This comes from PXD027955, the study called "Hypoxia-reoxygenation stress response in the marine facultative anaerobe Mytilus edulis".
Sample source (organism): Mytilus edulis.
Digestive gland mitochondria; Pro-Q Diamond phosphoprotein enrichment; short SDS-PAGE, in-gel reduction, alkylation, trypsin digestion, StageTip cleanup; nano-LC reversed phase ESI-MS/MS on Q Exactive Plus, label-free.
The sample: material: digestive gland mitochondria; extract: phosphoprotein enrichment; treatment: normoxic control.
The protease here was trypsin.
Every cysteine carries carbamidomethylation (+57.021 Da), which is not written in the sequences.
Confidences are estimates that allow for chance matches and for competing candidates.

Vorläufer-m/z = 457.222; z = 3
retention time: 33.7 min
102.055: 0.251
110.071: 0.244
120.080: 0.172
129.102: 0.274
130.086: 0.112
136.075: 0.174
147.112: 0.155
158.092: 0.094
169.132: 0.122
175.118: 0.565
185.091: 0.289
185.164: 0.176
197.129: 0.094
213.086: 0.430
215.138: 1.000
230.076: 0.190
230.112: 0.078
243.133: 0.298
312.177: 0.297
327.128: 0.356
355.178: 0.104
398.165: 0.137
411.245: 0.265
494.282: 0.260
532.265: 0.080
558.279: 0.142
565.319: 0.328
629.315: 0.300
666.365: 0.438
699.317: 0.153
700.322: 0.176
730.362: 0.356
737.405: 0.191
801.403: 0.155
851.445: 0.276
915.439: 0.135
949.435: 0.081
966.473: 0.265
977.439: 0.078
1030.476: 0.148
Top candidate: LEPDNATAM[+15.9949]VHR, 0.99
PTMs: oxidation on M9; Share of listed intensity explained: 79%; Protein match: TOM70 (MEDL_47687, A0A8S3U2T2); Organism: Mytilus edulis; Residues the ladder does not order: L1-E2
Assigned peaks: 175.118 y1, 312.177 y2, 411.245 y3, 558.279 y4, 629.315 y5, 730.362 y6, 801.403 y7, 915.439 y8, 1030.476 y9, 243.133 b2, 158.092 y1-17, 494.282 y4-64, 565.319 y5-64, 666.365 y6-64, 737.405 y7-64, 851.445 y8-64, 966.473 y9-64, 215.138 a2, 185.091 PD-28 internal, 213.086 PD internal, 230.076 DN internal, 327.128 PDN internal, 398.165 PDNA internal, 102.055 E immonium, 110.071 H immonium